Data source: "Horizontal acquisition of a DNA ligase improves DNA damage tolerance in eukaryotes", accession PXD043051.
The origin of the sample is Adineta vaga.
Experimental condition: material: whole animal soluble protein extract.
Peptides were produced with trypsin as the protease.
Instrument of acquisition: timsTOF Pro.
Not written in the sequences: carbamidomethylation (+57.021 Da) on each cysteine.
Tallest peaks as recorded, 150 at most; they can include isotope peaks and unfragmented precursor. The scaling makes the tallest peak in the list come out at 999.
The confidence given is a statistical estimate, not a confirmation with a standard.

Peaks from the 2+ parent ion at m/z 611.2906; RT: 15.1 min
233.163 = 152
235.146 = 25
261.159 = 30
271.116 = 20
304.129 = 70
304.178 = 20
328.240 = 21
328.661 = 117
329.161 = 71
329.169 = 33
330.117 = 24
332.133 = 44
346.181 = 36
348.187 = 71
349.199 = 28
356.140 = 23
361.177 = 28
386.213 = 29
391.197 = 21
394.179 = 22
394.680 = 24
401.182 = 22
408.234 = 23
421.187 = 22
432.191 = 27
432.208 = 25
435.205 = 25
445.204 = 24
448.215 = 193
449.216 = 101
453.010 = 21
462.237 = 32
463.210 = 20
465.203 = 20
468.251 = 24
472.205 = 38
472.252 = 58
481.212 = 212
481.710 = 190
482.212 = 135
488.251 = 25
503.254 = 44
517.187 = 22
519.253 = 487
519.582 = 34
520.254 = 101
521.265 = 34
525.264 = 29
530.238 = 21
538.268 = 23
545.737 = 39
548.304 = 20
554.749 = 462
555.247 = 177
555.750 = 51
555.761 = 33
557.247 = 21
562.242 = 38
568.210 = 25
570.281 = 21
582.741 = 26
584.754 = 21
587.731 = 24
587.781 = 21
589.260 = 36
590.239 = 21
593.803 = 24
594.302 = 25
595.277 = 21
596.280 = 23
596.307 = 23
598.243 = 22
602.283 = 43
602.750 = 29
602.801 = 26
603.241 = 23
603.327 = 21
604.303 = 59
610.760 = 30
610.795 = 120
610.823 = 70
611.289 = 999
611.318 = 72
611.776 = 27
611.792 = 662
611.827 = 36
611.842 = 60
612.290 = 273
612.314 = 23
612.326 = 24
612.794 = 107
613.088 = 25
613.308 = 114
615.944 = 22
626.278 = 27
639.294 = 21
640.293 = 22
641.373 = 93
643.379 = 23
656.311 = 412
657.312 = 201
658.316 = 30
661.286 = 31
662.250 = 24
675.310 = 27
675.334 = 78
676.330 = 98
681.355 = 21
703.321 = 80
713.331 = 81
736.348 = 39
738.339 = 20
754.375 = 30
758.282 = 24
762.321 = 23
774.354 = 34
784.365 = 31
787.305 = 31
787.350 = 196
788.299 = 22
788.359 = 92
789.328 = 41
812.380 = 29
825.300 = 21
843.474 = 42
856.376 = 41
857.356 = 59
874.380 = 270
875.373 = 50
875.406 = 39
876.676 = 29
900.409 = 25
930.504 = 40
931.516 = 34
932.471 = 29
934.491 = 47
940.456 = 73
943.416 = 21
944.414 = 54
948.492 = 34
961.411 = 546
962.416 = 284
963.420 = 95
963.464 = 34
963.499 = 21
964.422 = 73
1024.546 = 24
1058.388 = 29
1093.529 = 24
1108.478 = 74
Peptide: LFSSMHASGER (0.99)
PTMs: none
Molecular formula: C51H80N16O17S
Calculated mass: 1220.5608 Da
Mass error: +4.8 ppm
Bond coverage: 8 of 10
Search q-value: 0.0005
Measured neutral mass: 1220.567 Da
Order not fixed by the main ion series: G9-R11
Fragment matches: 361.18 = y3 | 448.22 = y4 | 519.25 = y5 | 656.31 = y6 | 328.66 = y6++ | 787.35 = y7 | 394.18 = y7++ | 874.38 = y8 | 961.41 = y9 | 481.21 = y9++ | 1108.48 = y10 | 554.75 = y10++ | 261.16 = b2 | 348.19 = b3 | 703.32 = b6 | 774.35 = b7 | 639.29 = y6-NH3 | 856.38 = y8-H2O | 857.36 = y8-NH3 | 943.42 = y9-H2O | 472.21 = y9-H2O++ | 545.74 = y10-H2O++ | 900.41 = b9-H2O | 233.16 = a2 | 602.28 = precursor-H2O++ | 611.29 = precursor++ | 356.14 = int. SMH | 329.16 = y6++ 13C | 449.22 = y4 13C | 481.71 = y9++ 13C | 482.21 = y9++ 13C2 | 520.25 = y5 13C | 555.25 = y10++ 13C | 555.75 = y10++ 13C2 | 611.79 = precursor++ 13C | 612.29 = precursor++ 13C2 | 612.79 = precursor++ 13C3 | 657.31 = y6 13C | 658.32 = y6 13C2 | 788.36 = y7 13C | 962.42 = y9 13C | 963.42 = y9 13C2 | 964.42 = y9 13C3